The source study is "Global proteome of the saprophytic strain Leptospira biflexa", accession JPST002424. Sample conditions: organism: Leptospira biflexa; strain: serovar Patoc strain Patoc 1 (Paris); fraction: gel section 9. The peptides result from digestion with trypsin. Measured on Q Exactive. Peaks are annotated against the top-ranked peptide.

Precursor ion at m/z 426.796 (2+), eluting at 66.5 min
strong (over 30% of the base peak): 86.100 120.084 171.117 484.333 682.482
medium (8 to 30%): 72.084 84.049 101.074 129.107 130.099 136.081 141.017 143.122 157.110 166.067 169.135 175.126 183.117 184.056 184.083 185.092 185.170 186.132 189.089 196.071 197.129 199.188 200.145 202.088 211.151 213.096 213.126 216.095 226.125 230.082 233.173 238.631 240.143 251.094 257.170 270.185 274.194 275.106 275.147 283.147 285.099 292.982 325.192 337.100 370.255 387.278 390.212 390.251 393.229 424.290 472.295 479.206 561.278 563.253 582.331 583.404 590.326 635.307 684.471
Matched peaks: y1 175.13, y2 274.19, y3 387.28, y4 484.33, y5 583.40, y6 682.48, b2 171.12, b3 270.19, y1-H2O 157.11, y2-NH3 257.17, y3-NH3 370.26, a2 143.12, immonium V 72.08, immonium L/I 86.10
Best candidate: GLVVPIVR 0.99
PTMs: none
Calculated mass: 851.5593 Da
Cleavages seen: 6 of 7
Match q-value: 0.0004
Observed mass: 851.577 Da